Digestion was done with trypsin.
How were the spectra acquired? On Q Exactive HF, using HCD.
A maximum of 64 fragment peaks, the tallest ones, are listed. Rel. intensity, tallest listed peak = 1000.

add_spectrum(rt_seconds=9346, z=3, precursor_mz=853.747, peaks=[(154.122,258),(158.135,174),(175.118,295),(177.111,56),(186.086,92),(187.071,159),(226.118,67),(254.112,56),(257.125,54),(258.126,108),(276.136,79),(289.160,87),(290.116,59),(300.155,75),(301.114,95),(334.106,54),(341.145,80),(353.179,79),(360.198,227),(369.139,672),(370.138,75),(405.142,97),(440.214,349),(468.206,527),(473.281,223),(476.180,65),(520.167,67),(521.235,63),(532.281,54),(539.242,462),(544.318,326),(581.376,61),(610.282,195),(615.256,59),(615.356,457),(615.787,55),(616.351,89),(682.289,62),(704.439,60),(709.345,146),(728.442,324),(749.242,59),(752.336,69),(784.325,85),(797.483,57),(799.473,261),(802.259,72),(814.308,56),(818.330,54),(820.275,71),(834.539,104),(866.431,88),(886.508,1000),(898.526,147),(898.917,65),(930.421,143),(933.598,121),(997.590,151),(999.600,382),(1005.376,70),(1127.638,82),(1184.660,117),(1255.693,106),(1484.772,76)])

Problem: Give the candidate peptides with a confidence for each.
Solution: QAADVAAM[Oxidation]DADGGDAGQISALAALANR (confident, 99%)

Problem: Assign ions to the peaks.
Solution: 175.118 y1 +R, 289.160 y2 +N, 360.198 y3 +A, 473.281 y4 +L, 544.318 y5 +A, 615.356 y6 +A, 728.442 y7 +L, 799.473 y8 +A, 886.508 y9 +S, 999.600 y10 +I, 1127.638 y11 +Q, 1184.660 y12 +G, 1255.693 y13 +A, 1484.772 y16 +GGD, 254.112 b3-17, 369.139 b4-17, 468.206 b5-17, 539.242 b6-17, 610.282 b7-17, 186.086 int. GQ, 187.071 int. AD, 257.125 int. AGQ, 290.116 int. AAM[Oxidation], 301.114 int. ADGG, 334.106 int. AM[Oxidation]D, 405.142 int. AAM[Oxidation]D

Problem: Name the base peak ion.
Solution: m/z 886.508 represents y9, namely the last 9 residues (SALAALANR), charge 1+.

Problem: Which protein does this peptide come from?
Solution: CP-type G domain-containing protein (CHLRE_12g533050v5, A0A2K3D4Y7), residues 94 to 120.

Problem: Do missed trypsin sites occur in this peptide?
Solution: No.